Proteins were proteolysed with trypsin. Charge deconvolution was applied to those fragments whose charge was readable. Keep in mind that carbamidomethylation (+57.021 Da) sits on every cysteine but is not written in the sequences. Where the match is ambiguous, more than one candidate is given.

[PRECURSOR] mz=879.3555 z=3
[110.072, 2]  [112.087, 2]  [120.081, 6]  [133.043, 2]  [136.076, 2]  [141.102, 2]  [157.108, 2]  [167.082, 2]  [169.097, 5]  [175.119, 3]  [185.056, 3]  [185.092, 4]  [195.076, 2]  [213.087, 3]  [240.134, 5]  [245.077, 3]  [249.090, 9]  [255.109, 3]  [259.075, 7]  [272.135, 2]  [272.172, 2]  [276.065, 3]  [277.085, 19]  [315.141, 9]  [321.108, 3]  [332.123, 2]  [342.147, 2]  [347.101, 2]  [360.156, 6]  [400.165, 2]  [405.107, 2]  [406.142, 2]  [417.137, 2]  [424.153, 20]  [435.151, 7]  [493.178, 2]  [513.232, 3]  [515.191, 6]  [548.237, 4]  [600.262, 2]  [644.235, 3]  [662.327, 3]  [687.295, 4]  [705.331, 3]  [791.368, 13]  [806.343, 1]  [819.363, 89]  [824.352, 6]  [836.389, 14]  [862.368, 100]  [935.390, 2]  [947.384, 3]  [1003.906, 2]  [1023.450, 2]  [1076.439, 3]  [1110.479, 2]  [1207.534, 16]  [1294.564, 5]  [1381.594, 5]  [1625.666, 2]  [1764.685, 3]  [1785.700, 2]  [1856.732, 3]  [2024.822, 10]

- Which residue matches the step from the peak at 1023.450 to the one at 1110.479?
  Observed 87.029, residue mass 87.032, matched to serine (S).

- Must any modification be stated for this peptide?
  Yes. Modification list: oxidation on M1.

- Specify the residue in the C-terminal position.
  Leucine or isoleucine, symbol L/I.

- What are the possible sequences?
  1) M(ox)EFSTPAACDESSPSAQHSSHDEL	very high, 99%

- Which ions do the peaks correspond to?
  immonium H at 110.072, immonium F at 120.081, immonium C(cam) at 133.043, b2-CH4SO at 213.087, internal PAA at 240.134, a2 at 249.090, b2-H2O at 259.075, b2 at 277.085, internal ACD at 347.101, b3-CH4SO at 360.156, internal PAAC at 400.165, internal CDE at 405.107, b3-H2O at 406.142, b3 at 424.153, b4-H2O at 493.178, y4 at 513.232, internal PAACD at 515.191, b5-CH4SO at 548.237, y5 at 600.262, internal PAACDE at 644.235, y6 at 687.295, y7-H2O at 806.343, y7 at 824.352, y8-NH3 at 935.390, y19-H2O++ at 1003.906, y9 at 1023.450, y10 at 1110.479, y11 at 1207.534, y12 at 1294.564, y13 at 1381.594, y15 at 1625.666, y16 at 1785.700, y17 at 1856.732, y19 at 2024.822

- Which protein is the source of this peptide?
  Glucosidase 2 subunit beta (LOC118269710, A0A2H1VSG9, Spodoptera frugiperda), residues 503 to 526.